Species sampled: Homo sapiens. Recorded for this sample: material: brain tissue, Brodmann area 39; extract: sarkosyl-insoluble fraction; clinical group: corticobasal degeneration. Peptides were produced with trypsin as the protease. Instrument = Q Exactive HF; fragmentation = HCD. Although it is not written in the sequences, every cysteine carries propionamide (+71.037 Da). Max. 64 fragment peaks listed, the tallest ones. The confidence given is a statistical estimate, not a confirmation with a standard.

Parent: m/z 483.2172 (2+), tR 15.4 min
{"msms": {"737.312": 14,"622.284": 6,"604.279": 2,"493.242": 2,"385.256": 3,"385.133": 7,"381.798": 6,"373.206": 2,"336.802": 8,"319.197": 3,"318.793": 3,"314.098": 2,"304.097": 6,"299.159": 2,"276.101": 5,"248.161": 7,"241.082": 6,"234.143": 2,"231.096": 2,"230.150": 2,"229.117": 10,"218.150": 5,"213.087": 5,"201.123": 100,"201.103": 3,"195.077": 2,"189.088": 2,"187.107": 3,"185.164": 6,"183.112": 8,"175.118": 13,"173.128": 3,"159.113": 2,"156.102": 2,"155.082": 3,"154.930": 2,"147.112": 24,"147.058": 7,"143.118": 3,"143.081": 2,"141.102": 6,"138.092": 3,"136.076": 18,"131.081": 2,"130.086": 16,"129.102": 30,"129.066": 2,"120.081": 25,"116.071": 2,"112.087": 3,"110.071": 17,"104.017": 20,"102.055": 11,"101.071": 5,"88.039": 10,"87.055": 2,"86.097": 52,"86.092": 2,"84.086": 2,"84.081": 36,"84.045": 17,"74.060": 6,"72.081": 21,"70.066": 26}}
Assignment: DLDECATK [99%]
Molecular formula: C38H64N10O17S | Precursor error: +2.8 ppm | Backbone bonds with an ion: 6 of 7 | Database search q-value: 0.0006 | Protein: Fibrillin-1 (FBN1, P35555) | Residues: 2485-2492 | Precursor neutral mass: 964.420 Da | Order not fixed by the main ion series: D1-L2
Peak identities:
  147.112 y1 +K
  248.161 y2 +T
  319.197 y3 +A
  493.242 y4 +C
  622.284 y5 +E
  737.312 y6 +D
  229.117 b2 +DL
  129.102 y1-H2O
  130.086 y1-NH3
  230.150 y2-H2O
  604.279 y5-H2O
  88.039 a1
  201.123 a2
  74.060 T immonium
  84.045 E-H2O immonium
  84.081 K-NH3 immonium
  86.097 L/I immonium
  102.055 E immonium